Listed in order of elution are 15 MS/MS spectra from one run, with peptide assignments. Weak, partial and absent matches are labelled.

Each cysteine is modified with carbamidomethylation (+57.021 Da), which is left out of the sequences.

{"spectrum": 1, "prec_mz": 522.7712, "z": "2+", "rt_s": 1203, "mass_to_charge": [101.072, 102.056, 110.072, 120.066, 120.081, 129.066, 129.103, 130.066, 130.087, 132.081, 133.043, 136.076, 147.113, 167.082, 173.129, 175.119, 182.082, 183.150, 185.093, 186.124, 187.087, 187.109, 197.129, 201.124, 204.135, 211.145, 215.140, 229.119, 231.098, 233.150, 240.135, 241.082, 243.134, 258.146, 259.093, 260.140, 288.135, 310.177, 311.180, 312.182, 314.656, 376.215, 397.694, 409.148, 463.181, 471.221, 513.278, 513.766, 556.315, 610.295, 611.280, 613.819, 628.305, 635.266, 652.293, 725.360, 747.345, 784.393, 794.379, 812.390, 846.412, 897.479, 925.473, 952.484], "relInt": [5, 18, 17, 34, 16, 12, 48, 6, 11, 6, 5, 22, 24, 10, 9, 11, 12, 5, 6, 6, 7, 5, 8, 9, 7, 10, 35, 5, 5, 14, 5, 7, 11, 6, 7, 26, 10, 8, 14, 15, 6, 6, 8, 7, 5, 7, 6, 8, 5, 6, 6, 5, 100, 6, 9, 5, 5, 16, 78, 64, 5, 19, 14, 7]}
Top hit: LRENDPSLT
Match confidence: firm, 99%
Peak assignments:
102.056  y1-H2O
120.066  y1
167.082  int PS-H2O
173.129  int SL-CO
185.093  int PS
201.124  int SL
215.140  y2-H2O
233.150  y2
314.656  b5²⁺
397.694  b7-H2O²⁺
513.278  b4
513.766  parent-H2O²⁺
610.295  b5-H2O
611.280  b5-NH3
628.305  b5
725.360  b6
784.393  a7
794.379  b7-H2O
812.390  b7
897.479  a8
925.473  b8

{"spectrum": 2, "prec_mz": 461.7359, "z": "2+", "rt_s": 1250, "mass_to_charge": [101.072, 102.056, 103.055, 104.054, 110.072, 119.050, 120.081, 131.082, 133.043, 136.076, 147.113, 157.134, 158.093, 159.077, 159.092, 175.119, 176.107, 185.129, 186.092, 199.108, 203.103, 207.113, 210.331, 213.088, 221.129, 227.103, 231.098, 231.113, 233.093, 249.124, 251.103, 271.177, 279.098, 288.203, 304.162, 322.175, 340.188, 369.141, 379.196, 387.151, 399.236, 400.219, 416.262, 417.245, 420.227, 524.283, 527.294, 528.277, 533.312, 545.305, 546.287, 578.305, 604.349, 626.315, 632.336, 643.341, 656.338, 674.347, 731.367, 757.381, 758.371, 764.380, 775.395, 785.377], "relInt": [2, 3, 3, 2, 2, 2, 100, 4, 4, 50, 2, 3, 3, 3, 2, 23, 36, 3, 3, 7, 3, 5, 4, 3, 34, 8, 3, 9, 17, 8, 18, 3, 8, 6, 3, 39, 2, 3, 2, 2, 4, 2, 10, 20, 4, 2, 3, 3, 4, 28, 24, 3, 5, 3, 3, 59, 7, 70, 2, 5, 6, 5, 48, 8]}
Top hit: not identified

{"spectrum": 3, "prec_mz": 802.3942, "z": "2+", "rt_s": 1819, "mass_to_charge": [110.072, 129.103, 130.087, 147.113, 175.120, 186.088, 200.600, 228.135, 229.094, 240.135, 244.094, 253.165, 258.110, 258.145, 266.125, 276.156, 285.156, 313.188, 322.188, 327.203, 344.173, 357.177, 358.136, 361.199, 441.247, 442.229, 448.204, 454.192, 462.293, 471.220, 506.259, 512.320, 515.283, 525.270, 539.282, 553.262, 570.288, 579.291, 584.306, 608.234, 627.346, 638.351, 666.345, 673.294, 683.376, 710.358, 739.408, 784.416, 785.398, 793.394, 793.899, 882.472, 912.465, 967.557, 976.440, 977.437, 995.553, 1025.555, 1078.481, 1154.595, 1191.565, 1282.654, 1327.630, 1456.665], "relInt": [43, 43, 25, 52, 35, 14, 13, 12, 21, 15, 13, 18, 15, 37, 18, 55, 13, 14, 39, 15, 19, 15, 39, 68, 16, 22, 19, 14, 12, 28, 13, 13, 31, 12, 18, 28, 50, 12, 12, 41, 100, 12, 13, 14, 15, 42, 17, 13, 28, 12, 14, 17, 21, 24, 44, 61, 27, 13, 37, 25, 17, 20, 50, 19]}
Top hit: IRLEDGPTICGDEK via the M+1 peak
Match confidence: firm, 99%
Peak assignments:
129.103  y1-H2O
130.087  y1-NH3
147.113  y1
253.165  b2-NH3
258.145  y2-H2O
276.156  y2
448.204  y4
512.320  b4
608.234  y5
627.346  b5
882.472  b8
967.557  a9
976.440  y9
977.437  y9 isotope
995.553  b9
1327.630  b12
1456.665  b13

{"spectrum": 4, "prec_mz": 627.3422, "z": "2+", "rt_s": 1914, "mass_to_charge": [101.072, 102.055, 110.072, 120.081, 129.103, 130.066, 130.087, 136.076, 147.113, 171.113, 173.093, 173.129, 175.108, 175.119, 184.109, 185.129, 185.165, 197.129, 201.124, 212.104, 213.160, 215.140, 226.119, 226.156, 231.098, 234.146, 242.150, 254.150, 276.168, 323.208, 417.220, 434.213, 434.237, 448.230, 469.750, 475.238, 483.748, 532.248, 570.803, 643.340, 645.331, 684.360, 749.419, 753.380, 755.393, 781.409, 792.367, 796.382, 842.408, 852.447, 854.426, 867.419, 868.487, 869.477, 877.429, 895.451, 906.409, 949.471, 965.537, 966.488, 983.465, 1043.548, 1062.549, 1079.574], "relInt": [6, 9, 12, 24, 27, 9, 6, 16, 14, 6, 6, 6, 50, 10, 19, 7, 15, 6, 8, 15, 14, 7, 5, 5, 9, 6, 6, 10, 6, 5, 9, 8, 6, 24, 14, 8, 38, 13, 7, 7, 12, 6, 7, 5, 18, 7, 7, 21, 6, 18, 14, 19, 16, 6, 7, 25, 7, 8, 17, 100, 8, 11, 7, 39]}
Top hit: NPPKETEVALVG
Match confidence: fair, 75%
Peak assignments:
102.055  E immonium
171.113  int VA
175.108  y2
184.109  a2
185.129  int AL
185.165  int LV-CO
212.104  b2
213.160  int LV
226.156  int PK
231.098  int ET
323.208  int PPK
448.230  b8²⁺
475.238  b9-NH3²⁺
483.748  b9²⁺
684.360  int PKETEV
796.382  b7
895.451  b8
949.471  b9-NH3
966.488  b9
1062.549  b10-NH3
1079.574  b10

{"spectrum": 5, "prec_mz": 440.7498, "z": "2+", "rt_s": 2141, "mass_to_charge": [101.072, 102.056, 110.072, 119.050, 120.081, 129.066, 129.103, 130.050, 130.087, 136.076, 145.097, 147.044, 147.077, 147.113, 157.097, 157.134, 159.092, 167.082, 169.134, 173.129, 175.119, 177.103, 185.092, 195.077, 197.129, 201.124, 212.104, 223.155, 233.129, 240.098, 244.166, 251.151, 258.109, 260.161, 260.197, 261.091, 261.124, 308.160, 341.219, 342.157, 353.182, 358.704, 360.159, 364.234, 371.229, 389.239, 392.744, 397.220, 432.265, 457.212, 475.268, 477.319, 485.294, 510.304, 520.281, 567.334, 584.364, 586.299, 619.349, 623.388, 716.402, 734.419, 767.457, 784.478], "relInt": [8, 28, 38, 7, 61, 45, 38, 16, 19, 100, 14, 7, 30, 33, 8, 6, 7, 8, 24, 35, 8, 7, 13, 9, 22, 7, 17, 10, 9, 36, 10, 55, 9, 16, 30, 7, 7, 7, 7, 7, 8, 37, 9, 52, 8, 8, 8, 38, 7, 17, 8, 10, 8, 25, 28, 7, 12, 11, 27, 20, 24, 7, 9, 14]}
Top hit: EQLLHLQ
Match confidence: firm, 98%
Peak assignments:
101.072  Q immonium
102.056  a1
110.072  H immonium
129.066  y1-H2O
130.050  y1-NH3
147.077  y1
240.098  b2-H2O
258.109  b2
260.161  y2
353.182  b3-H2O
358.704  b6-H2O²⁺
364.234  int LLH
397.220  y3
477.319  int LLHL
510.304  y4
623.388  y5
734.419  b6

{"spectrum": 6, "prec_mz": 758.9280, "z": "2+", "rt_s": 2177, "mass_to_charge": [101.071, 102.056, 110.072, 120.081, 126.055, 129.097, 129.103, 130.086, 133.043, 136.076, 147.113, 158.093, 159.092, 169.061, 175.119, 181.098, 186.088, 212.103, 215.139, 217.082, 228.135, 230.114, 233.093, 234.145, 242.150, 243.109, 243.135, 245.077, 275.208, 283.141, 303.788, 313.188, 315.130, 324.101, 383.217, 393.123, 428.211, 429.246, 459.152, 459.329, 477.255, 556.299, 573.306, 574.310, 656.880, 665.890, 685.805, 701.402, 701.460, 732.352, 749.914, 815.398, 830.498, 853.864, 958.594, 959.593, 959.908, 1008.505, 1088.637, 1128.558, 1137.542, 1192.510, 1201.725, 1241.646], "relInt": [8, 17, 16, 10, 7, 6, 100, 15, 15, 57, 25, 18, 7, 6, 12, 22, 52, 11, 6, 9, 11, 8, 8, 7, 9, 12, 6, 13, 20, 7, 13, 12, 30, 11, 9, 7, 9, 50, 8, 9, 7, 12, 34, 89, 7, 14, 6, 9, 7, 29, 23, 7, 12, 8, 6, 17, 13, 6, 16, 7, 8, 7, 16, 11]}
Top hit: NAELEKELEALKK via the M+2 peak
Match confidence: firm, 99%
Peak assignments:
102.056  E immonium
129.103  y1-H2O
130.086  y1-NH3
147.113  y1
158.093  a2
169.061  b2-NH3
186.088  b2
275.208  y2
315.130  b3
428.211  b4
459.329  y4
701.460  y6
830.498  y7
958.594  y8
959.593  y8 isotope

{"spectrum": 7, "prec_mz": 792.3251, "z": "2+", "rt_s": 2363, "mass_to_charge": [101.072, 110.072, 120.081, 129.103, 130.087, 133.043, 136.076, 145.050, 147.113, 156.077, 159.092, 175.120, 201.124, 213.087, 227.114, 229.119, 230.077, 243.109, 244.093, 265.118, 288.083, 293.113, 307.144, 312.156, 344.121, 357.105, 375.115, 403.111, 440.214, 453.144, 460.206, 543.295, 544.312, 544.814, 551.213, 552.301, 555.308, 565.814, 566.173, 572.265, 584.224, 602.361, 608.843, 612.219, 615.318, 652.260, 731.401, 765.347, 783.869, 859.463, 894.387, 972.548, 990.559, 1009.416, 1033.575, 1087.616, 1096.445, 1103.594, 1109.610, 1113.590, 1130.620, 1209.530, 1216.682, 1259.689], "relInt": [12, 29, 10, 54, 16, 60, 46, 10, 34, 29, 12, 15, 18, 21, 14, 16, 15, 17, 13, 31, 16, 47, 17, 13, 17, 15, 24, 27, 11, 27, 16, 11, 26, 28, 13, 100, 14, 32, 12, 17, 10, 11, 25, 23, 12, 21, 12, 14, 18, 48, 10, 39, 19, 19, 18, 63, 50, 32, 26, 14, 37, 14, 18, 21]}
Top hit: SN[Deamidated]GDLSDELTDECK
Match confidence: firm, 98%
Peak assignments:
129.103  y1-H2O
130.087  y1-NH3
133.043  C(cam) immonium
147.113  y1
307.144  y2
357.105  b4-H2O
375.115  b4
551.213  y4
652.260  y5
765.347  y6
894.387  y7
1009.416  y8
1096.445  y9
1209.530  y10

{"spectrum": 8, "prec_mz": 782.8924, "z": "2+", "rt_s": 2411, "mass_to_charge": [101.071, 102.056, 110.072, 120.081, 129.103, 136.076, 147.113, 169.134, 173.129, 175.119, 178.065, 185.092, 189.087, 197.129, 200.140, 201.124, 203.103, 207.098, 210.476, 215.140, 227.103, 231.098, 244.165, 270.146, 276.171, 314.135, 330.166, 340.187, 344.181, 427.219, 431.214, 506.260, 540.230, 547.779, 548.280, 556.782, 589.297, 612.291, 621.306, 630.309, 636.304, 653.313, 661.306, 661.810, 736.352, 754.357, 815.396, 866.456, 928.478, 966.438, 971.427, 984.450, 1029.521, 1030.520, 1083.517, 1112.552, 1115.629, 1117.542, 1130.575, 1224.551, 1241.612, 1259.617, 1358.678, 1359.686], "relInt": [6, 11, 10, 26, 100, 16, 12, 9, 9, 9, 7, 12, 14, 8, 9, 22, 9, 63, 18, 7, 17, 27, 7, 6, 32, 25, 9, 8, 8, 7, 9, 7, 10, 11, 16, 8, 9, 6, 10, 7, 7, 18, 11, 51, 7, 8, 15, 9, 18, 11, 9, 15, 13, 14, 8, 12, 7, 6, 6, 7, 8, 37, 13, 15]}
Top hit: FKPESPEITTEVTS
Match confidence: firm, 98%
Peak assignments:
102.056  E immonium
120.081  F immonium
189.087  y2-H2O
207.098  y2
276.171  b2
314.135  int PES
330.166  int TEV
340.187  int PEI
344.181  int EIT
427.219  int SPEI
431.214  int TTEV
506.260  b9-H2O²⁺
540.230  int PESPE
556.782  b10-H2O²⁺
589.297  b5
621.306  b11-H2O²⁺
630.309  b11²⁺
653.313  int PESPEI
815.396  b7
928.478  b8
1029.521  b9
1030.520  b9 isotope
1112.552  b10-H2O
1130.575  b10
1241.612  b11-H2O
1259.617  b11
1358.678  b12
1359.686  b12 isotope

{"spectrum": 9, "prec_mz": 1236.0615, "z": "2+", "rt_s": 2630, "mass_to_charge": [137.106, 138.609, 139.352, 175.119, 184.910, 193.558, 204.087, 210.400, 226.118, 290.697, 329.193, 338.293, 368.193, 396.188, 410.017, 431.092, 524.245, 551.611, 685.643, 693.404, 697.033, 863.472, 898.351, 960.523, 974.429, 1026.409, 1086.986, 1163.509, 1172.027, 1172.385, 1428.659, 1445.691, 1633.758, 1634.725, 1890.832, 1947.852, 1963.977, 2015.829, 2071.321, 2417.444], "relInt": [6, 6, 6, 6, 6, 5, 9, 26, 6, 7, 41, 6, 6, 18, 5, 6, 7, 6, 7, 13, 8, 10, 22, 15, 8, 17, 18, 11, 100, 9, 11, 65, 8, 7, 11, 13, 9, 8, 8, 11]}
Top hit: GAP[Oxidation]GPQGPCGMPGNCGPP[Oxidation]GPPGLPGR
Match confidence: speculative, 35%
Peak assignments:
175.119  y1
226.118  int PQ
329.193  y3
368.193  a5
396.188  b5
524.245  b6
693.404  y7
863.472  y9
960.523  y10
974.429  y20²⁺
1026.409  b11
1086.986  y22²⁺
1163.509  y24-NH3²⁺
1172.027  y24²⁺
1428.659  y15-NH3
1445.691  y15
1633.758  y17
1890.832  y19
1947.852  y20

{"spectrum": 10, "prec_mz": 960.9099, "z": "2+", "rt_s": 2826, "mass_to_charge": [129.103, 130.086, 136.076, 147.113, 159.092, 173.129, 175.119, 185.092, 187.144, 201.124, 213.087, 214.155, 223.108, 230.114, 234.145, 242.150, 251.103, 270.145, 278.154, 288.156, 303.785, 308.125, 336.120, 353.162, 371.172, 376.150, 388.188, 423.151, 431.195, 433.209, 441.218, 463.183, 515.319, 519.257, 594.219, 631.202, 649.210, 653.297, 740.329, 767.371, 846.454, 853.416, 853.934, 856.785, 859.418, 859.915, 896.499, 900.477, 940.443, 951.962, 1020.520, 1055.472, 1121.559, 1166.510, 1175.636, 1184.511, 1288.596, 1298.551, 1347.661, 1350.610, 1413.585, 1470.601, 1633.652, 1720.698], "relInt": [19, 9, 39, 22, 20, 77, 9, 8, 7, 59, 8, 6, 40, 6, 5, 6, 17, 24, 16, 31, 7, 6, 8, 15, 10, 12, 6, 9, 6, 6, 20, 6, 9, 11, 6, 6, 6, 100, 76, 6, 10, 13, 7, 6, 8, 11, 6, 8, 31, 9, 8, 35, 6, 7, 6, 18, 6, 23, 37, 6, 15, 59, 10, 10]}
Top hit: SISYGDNEDSLSPDYMK
Match confidence: firm, 99%
Peak assignments:
129.103  y1-H2O
130.086  y1-NH3
136.076  Y immonium
147.113  y1
173.129  a2
185.092  int SP
201.124  b2
213.087  int PD
223.108  int SY-CO
251.103  int SY
270.145  b3-H2O
278.154  y2
288.156  b3
308.125  int SYG
336.120  int YGD
376.150  int PDY
423.151  int SYGD
433.209  b4-H2O
441.218  y3
463.183  int SPDY
653.297  y5
740.329  y6
853.416  y7
940.443  y8
1055.472  y9
1166.510  y10-H2O
1184.511  y10
1298.551  y11
1413.585  y12
1470.601  y13
1633.652  y14
1720.698  y15

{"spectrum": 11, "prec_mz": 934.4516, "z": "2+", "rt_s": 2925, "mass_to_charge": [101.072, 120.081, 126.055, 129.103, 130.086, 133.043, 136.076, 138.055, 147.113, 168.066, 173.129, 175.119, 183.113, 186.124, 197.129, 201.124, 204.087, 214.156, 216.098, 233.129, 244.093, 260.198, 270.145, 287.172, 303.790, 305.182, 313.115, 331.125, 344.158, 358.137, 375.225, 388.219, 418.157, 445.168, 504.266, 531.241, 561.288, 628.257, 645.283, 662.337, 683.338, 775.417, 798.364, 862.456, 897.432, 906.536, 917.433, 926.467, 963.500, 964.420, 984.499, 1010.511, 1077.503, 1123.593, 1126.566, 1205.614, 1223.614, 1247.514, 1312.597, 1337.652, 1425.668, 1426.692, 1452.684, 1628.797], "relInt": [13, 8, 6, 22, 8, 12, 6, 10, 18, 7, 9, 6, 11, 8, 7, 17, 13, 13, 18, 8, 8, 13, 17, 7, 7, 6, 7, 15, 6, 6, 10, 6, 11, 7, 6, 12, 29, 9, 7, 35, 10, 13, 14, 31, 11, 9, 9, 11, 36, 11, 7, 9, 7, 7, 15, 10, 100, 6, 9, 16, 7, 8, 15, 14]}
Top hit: LSSQDNPYTSLTGEDIK
Match confidence: firm, 99%
Peak assignments:
101.072  Q immonium
129.103  y1-H2O
130.086  y1-NH3
136.076  Y immonium
147.113  y1
173.129  a2
183.113  b2-H2O
201.124  b2
216.098  int SQ
244.093  int QD
260.198  y2
270.145  b3-H2O
313.115  int SQD-H2O
331.125  int SQD
358.137  int QDN
375.225  y3
418.157  int SSQD
445.168  int SQDN
504.266  y4
531.241  b5
561.288  y5
628.257  b6-NH3
645.283  b6
662.337  y6
775.417  y7
862.456  y8
963.500  y9
1126.566  y10
1205.614  y11-H2O
1223.614  y11
1337.652  y12
1452.684  y13

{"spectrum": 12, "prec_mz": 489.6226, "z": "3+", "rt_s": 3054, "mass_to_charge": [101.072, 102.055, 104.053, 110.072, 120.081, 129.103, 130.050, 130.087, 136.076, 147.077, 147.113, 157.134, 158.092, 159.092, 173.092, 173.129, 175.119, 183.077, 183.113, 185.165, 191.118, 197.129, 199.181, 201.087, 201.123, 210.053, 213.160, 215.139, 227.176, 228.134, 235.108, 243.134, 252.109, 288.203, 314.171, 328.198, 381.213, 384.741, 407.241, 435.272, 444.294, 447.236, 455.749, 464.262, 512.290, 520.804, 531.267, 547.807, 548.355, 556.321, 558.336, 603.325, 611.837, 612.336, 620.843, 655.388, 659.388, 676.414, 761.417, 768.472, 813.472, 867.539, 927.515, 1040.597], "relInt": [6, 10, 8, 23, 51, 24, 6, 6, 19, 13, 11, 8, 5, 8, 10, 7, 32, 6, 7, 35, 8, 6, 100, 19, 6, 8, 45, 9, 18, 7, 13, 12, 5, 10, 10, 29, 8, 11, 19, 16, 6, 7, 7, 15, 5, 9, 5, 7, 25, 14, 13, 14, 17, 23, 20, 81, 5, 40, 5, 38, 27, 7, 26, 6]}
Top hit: LIEALNHQLFIR
Match confidence: firm, 99%
Peak assignments:
101.072  Q immonium
102.055  E immonium
110.072  H immonium
120.081  F immonium
158.092  y1-NH3
173.092  int EA-CO
175.119  y1
183.077  int EA-H2O
199.181  a2
201.087  int EA
215.139  int IE-CO
227.176  b2
228.134  int LN
243.134  int IE
252.109  int NH
288.203  y2
314.171  int IEA
407.241  y6²⁺
435.272  y3
455.749  y7-NH3²⁺
464.262  y7²⁺
512.290  y8-NH3²⁺
520.804  y8²⁺
547.807  y9-NH3²⁺
548.355  y4
556.321  y9²⁺
611.837  y10-H2O²⁺
612.336  y10-NH3²⁺
620.843  y10²⁺
659.388  y5-NH3
676.414  y5
813.472  y6
927.515  y7
1040.597  y8

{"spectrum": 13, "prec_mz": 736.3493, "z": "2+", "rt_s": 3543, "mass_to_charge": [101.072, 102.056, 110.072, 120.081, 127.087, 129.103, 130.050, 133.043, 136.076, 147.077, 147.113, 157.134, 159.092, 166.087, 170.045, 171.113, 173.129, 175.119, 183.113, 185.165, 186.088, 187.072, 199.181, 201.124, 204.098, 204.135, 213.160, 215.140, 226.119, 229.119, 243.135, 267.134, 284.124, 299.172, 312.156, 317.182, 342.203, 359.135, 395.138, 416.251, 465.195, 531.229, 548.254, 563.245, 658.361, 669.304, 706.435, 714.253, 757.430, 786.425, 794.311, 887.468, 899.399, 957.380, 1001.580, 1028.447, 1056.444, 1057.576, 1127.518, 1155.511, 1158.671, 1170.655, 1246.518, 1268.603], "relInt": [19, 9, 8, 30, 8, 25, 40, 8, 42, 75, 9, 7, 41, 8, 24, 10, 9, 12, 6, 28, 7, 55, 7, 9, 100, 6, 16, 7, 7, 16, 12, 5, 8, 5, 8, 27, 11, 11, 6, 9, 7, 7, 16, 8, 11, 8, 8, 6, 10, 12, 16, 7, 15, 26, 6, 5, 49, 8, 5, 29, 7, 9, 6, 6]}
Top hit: DKGFDCAYVVLGQ
Match confidence: firm, 99%
Peak assignments:
101.072  Q immonium
120.081  F immonium
130.050  y1-NH3
133.043  C(cam) immonium
136.076  Y immonium
147.077  y1
171.113  int LG
185.165  int VL-CO
186.088  y2-H2O
187.072  y2-NH3
204.098  y2
213.160  int VL
226.119  b2-H2O
284.124  b3-NH3
299.172  y3-H2O
317.182  y3
395.138  int CAY
416.251  y4
563.245  b5
794.311  b7
957.380  b8
1028.447  a9
1056.444  b9
1127.518  a10
1155.511  b10
1268.603  b11

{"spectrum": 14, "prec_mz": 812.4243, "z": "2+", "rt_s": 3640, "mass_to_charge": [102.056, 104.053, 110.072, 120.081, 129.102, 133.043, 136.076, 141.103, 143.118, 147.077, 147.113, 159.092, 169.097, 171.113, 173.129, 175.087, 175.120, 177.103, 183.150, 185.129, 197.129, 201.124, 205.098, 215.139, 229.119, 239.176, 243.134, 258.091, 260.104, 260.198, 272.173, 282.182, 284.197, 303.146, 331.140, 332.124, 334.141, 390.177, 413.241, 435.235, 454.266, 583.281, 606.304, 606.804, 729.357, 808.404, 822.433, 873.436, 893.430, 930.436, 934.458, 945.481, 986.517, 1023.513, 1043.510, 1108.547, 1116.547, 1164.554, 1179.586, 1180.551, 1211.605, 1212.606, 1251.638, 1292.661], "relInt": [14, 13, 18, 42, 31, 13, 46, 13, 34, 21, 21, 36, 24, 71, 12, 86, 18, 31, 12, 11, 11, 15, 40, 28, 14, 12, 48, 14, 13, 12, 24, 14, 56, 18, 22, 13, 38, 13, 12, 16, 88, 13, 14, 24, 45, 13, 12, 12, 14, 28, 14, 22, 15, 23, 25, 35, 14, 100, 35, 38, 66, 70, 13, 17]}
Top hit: AVLEPALSNPEISHF
Match confidence: firm, 99%
Peak assignments:
102.056  E immonium
110.072  H immonium
120.081  F immonium
143.118  a2
171.113  b2
282.182  int PAL
284.197  b3
303.146  y2
390.177  y3
413.241  b4
606.304  y11²⁺
729.357  y6
930.436  y8
1043.510  y9
1211.605  y11
1212.606  y11 isotope

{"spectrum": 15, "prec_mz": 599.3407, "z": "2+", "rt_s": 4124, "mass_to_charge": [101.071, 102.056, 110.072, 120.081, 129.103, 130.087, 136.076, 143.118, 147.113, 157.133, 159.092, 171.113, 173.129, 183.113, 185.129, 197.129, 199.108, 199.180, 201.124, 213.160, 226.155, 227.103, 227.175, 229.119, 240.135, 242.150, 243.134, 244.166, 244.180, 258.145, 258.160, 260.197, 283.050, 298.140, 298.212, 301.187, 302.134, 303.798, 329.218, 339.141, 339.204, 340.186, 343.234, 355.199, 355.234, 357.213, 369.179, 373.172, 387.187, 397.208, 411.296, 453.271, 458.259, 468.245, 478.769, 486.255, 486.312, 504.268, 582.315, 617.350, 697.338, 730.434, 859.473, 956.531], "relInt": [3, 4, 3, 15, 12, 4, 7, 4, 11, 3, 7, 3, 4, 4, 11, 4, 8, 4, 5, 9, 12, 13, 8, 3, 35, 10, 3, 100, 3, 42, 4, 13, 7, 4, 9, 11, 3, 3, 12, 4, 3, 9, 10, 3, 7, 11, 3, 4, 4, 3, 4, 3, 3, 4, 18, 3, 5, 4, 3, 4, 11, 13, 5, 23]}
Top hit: AGIPELLEDLK
Match confidence: firm, 99%
Peak assignments:
101.071  a2
102.056  E immonium
129.103  y1-H2O
130.087  y1-NH3
147.113  y1
242.150  b3
260.197  y2
339.204  b4
340.186  int IPE
357.213  y3-H2O
397.208  int GIPE
453.271  int IPEL
468.245  b5
478.769  y8²⁺
486.255  y4-H2O
504.268  y4
582.315  int PELLE
617.350  y5
697.338  int PELLED
730.434  y6
859.473  y7
956.531  y8

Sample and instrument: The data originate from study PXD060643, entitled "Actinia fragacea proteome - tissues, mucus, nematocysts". Source species: Actinia fragacea. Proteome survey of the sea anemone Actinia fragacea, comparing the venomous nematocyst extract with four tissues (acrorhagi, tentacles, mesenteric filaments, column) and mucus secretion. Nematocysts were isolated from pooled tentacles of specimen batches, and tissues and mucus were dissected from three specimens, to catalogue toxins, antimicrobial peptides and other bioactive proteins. Experimental condition: extract: SDT buffer protein extract, trypsin digest. Digest: trypsin. MS instrument: Q Exactive HF | fragmentation: HCD.